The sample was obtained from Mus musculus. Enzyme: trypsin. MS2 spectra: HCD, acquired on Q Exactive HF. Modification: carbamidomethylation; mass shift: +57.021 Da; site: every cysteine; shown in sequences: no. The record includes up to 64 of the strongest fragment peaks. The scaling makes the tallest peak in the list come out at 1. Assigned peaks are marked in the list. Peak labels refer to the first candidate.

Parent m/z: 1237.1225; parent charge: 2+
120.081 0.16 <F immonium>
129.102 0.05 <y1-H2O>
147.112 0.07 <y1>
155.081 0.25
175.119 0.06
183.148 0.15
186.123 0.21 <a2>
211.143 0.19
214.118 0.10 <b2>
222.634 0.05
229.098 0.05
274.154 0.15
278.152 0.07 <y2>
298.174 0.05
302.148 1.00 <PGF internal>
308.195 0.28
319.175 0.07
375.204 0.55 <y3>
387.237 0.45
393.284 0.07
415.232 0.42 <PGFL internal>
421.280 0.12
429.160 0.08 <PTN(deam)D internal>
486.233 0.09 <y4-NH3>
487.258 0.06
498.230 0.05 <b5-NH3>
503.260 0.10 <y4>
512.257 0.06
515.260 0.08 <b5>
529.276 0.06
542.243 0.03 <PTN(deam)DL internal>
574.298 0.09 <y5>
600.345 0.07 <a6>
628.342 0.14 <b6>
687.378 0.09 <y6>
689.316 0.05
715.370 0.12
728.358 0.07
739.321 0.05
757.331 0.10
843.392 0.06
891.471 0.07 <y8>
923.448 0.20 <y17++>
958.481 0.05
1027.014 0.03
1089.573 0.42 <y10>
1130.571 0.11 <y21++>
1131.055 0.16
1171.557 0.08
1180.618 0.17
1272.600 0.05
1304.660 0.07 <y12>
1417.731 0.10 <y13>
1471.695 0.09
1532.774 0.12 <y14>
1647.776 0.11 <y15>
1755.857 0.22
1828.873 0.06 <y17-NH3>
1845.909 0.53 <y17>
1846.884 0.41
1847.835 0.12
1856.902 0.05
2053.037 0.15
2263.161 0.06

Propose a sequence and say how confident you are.
NVPGFLPTN(deam)DLSQPTGFLAQPMK
How sure: confident, 98%
Other possibilities: none found

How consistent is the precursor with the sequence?
Computed m/z 1237.1252, giving -2.2 ppm error.

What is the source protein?
CCR4-NOT transcription complex subunit 1 (Cnot1, Q6ZQ08), residues 1577 to 1599.

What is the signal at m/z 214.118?
Identity of m/z 214.118: b2 - the first 2 residues (NV), charge 1+.